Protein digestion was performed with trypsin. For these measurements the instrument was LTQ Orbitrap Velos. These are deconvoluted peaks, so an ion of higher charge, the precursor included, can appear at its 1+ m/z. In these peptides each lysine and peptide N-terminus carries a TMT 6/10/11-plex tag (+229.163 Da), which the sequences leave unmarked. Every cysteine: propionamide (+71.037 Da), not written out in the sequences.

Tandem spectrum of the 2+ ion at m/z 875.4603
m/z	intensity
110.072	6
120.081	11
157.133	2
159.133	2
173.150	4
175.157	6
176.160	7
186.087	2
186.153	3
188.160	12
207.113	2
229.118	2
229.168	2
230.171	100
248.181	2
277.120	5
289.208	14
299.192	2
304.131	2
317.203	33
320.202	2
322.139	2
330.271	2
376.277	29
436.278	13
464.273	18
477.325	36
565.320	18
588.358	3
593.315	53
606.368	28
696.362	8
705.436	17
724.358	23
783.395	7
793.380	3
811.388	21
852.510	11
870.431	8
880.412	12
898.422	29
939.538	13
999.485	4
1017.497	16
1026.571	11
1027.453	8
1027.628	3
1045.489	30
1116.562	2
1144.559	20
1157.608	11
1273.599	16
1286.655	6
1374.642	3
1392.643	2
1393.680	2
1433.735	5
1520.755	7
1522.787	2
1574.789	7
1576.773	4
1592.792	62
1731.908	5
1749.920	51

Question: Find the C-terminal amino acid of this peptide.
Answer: K, that is, lysine.

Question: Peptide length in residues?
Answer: Number of residues: 11.

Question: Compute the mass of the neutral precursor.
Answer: Neutral mass: 1748.906 Da; formula: (m/z − 1.00728) × 2.

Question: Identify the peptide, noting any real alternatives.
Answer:
#1 SFEMSSFVETK (prob. 99%)

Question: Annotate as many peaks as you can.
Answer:
ion	m/z
immonium F	120.08
int VE	229.12
whole tag	230.17
int FE	277.12
a1	289.21
int SSF-H2O	304.13
b1	317.20
int SSF	322.14
y1	376.28
a2	436.28
b2	464.27
y2	477.33
a3	565.32
y3-H2O	588.36
b3	593.32
y3	606.37
a4	696.36
y4	705.44
b4	724.36
a5	783.40
b5-H2O	793.38
b5	811.39
y5	852.51
a6	870.43
b6-H2O	880.41
b6	898.42
y6	939.54
a7	1017.50
y7	1026.57
b7	1045.49
a8	1116.56
b8	1144.56
y8	1157.61
b9	1273.60
y9	1286.66
b10	1374.64
y10	1433.74
prec	1749.92

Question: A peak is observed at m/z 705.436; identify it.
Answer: The signal at m/z 705.436 corresponds to y4, namely the last 4 residues (VETK), charge 1+.

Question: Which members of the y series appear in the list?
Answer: y1, y2, y3, y4, y5, y6, y7, y8, y9 and y10.

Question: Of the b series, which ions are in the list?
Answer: b1, b2, b3, b4, b5, b6, b7, b8, b9 and b10.

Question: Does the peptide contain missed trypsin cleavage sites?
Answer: Zero.